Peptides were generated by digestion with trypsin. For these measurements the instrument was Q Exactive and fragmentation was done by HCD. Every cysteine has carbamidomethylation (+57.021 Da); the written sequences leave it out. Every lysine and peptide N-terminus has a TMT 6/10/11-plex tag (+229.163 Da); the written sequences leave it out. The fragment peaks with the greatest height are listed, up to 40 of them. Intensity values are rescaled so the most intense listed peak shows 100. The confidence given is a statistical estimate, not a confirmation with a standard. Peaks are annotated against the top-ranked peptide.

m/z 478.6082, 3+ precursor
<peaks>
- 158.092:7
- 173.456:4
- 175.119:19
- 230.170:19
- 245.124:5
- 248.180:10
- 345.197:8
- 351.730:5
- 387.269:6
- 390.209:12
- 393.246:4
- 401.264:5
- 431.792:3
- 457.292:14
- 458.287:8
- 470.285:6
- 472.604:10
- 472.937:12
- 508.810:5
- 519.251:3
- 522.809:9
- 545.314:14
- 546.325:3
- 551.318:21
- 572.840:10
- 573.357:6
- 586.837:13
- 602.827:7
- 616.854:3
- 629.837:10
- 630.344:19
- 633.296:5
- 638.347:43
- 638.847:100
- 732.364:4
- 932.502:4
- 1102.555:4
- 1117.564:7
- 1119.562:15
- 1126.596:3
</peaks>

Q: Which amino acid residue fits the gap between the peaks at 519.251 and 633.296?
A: Gap of 114.045 observed, consistent with residue mass 114.043 for asparagine (N).

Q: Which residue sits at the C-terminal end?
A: The residue is arginine (R).

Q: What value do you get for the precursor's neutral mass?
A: Taking the proton mass 1.00728 off the m/z and then multiplying by 3 gives 1432.803 Da.

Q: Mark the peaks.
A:
158.092  y1-NH3
175.119  y1
230.170  whole tag
245.124  y2-NH3
345.197  b1
351.730  b2(2+)
390.209  y4
401.264  b3(2+)
458.287  b4(2+)
472.604  prec-H2O(3+)
472.937  prec-NH3(3+)
519.251  y5
522.809  b5(2+)
545.314  y8(2+)
551.318  b6(2+)
586.837  b7(2+)
633.296  y6
732.364  y7

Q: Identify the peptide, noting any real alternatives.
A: {"DKVNEGASR": "almost certain, 99%"}

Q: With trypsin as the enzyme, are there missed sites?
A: 1 missed: after K2.

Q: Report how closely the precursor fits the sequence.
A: The error is -0.8 ppm relative to the theoretical m/z of 478.6086.